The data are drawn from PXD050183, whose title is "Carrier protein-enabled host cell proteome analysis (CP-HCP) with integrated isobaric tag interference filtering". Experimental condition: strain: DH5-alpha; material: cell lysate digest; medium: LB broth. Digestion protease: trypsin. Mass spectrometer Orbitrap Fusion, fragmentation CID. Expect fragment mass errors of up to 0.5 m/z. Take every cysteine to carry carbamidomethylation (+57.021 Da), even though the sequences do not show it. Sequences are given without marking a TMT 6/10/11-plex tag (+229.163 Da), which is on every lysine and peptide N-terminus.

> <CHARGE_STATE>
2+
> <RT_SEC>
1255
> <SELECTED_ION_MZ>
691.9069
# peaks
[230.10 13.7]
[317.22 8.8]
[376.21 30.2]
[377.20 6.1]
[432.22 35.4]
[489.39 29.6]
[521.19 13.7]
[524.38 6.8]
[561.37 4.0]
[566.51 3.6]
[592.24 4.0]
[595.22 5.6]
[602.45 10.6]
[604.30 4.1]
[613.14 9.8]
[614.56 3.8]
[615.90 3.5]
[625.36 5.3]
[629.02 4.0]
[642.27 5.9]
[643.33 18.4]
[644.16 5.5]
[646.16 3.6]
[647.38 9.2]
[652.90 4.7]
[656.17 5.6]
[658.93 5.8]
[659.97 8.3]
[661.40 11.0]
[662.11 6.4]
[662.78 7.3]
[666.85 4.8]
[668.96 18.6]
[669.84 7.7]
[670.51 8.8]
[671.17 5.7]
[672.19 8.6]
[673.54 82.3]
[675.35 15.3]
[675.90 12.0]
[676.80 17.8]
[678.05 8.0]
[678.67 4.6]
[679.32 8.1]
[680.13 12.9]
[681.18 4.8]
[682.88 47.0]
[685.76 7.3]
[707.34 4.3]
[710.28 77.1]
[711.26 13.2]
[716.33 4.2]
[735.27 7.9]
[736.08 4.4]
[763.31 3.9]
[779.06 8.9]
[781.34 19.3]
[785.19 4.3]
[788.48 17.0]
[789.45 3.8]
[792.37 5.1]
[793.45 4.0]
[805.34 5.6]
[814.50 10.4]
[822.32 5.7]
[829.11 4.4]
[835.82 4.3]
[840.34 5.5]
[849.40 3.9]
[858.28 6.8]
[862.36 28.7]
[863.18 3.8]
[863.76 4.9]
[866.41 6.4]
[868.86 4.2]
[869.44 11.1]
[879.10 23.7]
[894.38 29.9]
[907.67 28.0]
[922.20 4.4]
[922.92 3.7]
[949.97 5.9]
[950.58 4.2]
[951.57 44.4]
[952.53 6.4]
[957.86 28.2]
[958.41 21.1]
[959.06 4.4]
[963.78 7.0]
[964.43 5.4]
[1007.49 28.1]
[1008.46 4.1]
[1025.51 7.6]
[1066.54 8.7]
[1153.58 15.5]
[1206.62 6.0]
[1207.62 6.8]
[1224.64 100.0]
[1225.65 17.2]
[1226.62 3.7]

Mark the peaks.
317.22 (b1) | 376.21 (y1) | 377.20 (y1 13C) | 432.22 (b2) | 489.39 (y2) | 595.22 (b3) | 602.45 (y3) | 673.54 (y4) | 682.88 (prec-H2O 2+) | 710.28 (b4) | 711.26 (b4 13C) | 763.31 (b5-H2O) | 781.34 (b5) | 788.48 (y5) | 789.45 (y5 13C) | 866.41 (a6) | 894.38 (b6) | 951.57 (y6) | 952.53 (y6 13C) | 1007.49 (b7) | 1008.46 (b7 13C) | 1066.54 (y7)

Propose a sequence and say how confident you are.
1. SDYDAIIK (near certain)

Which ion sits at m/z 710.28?
The peak at m/z 710.28 is b4: the first 4 residues (SDYD), charge 1+.

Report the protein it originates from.
Bifunctional purine biosynthesis protein PurH (purH, Q8X611), residues 151 to 158.

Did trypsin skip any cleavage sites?
There are none.